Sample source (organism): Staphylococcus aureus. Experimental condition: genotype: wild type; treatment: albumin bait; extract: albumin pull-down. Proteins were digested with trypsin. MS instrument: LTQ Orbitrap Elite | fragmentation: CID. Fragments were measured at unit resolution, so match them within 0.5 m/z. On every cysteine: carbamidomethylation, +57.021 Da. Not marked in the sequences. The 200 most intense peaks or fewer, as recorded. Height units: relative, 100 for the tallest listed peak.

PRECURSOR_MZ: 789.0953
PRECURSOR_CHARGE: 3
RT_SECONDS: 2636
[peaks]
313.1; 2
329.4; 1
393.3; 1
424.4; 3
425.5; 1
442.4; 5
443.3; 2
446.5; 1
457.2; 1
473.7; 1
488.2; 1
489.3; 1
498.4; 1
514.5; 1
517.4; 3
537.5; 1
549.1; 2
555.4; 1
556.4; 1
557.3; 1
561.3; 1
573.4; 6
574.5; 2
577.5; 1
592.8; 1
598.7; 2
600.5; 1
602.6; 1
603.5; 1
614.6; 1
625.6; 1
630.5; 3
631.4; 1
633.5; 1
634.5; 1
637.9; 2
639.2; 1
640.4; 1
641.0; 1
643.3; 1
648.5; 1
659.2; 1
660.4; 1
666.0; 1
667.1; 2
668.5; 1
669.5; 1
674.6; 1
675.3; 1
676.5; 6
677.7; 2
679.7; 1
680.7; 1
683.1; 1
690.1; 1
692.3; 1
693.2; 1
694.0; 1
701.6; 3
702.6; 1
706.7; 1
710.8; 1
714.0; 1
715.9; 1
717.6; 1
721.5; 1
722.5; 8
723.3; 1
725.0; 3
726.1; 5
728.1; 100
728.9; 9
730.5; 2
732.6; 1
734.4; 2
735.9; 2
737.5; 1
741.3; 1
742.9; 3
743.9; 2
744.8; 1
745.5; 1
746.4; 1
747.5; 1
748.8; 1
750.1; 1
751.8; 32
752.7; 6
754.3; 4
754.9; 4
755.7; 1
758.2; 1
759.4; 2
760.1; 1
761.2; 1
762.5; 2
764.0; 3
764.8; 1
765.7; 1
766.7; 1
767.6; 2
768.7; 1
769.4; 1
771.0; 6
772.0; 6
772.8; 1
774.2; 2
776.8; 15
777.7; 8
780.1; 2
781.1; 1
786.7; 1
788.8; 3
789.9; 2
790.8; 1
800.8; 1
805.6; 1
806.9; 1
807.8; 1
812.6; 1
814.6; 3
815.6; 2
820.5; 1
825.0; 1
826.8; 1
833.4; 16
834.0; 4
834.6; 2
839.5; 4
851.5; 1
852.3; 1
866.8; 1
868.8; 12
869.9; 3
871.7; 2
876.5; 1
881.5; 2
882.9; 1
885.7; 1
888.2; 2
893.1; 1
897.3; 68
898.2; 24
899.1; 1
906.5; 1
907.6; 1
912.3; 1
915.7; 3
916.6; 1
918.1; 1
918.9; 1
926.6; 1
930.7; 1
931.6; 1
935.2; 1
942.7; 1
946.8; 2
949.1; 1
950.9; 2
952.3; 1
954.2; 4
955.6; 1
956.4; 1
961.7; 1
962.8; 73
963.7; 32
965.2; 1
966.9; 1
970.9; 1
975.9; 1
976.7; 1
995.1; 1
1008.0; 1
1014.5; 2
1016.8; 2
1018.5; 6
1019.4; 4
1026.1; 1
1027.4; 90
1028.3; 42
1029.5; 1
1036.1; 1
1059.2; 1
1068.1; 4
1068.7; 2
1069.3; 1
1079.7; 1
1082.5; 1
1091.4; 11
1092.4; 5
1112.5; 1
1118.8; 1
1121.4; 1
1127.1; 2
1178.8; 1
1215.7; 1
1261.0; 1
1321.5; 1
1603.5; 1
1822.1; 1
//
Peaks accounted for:
- 424.4: b4-18
- 425.5: b4-18 isotope
- 442.4: b4
- 573.4: b5
- 574.5: b5 isotope
- 630.5: b6
- 631.4: b6 isotope
- 676.5: y12^2+
- 701.6: b7
- 702.6: b7 isotope
- 726.1: y13^2+
- 728.1: y20^3+
- 751.8: y21^3+
- 764.0: b15^2+
- 776.8: y14^2+
- 814.6: b8
- 833.4: y15^2+
- 839.5: y7
- 868.8: y16^2+
- 888.2: y17-18^2+
- 897.3: y17^2+
- 915.7: b9
- 916.6: b9 isotope
- 962.8: y18^2+
- 1014.5: b10
- 1027.4: y19^2+
- 1091.4: y20^2+
Proposed sequence: IAKEMGALTVGVVTRPFSFEGR
Probability correct: 99%
Molecular formula: C106H173N29O30S
Theoretical neutral mass: 2364.2624 Da
Cleavages seen: 11 of 21
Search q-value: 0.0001
Observed mass: 2364.264 Da
Order not fixed by the main ion series: G11-R15, P16-R22